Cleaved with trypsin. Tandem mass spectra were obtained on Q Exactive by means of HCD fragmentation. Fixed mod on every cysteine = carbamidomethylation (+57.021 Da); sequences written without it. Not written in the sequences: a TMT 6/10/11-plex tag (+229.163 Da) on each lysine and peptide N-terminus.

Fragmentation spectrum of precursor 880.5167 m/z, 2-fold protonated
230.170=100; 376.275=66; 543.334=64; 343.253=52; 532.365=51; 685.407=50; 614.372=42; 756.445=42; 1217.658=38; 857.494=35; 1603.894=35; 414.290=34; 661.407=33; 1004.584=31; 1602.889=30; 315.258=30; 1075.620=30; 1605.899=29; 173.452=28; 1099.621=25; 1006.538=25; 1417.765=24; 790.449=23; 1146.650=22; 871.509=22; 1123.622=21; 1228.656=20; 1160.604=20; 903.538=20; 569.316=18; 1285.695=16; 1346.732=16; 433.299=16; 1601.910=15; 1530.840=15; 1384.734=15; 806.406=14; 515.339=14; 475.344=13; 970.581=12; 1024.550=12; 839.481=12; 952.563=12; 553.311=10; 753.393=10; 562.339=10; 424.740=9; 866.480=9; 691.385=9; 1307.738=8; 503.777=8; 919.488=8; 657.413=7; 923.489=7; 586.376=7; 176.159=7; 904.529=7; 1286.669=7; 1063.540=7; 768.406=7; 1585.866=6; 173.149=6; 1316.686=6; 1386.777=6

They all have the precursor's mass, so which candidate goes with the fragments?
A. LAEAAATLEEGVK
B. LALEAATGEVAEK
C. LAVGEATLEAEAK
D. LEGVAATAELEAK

LAEAAATLEEGVK, option A. b and y ions that find a matching peak: 23 for A, 6 for B, 7 for C and 5 for D.

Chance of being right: 99%
Annotation: 230.170 intact tag, 315.258 a1, 343.253 b1, 376.275 y1, 414.290 b2, 475.344 y2, 515.339 a3, 532.365 y3, 543.334 b3, 586.376 a4, 614.372 b4, 657.413 a5, 661.407 y4, 685.407 b5, 756.445 b6, 790.449 y5, 839.481 b7-H2O, 857.494 b7, 871.509 prec-H2O^2+, 903.538 y6, 952.563 b8-H2O, 970.581 b8, 1004.584 y7, 1075.620 y8, 1099.621 b9, 1146.650 y9, 1228.656 b10, 1285.695 b11, 1346.732 y11, 1384.734 b12, 1417.765 y12